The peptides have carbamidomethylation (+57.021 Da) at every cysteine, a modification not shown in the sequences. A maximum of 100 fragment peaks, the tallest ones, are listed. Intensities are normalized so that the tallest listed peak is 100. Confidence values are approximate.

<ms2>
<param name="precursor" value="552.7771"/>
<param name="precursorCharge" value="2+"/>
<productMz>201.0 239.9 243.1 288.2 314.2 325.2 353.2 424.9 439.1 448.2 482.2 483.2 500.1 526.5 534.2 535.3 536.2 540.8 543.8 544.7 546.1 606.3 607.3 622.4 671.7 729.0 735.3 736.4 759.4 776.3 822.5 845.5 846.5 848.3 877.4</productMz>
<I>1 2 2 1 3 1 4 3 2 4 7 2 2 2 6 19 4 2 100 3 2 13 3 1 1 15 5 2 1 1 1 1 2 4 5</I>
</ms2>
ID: QQLEASCLR, probability 0.99
Elemental formula: C44H77N15O16S
Calculated monoisotopic mass: 1103.5393 Da
Precursor mass error: +0.3 ppm
Explained intensity: 75%
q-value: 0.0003
Precursor neutral mass: 1103.540 Da
Order not fixed by the main ion series: C7-R9
Explained peaks: y3 at 448.2; y4 at 535.3; y5 at 606.3; y6 at 735.3; y7 at 848.3; y7++ at 424.9; b3-NH3 at 353.2; b4-NH3 at 482.2; p-H2O++ at 543.8; b4-NH3 isotope at 483.2; y4 isotope at 536.2; y5 isotope at 607.3; y6 isotope at 736.4

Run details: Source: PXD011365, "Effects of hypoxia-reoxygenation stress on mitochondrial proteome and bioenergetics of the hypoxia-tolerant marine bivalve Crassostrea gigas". Source species: Magallana gigas. Conditions of this sample: material: gill mitochondria; extract: phosphoprotein-enriched mitochondrial proteins. Proteolysis: trypsin. Fragments were measured at unit resolution, so match them within 0.5 m/z.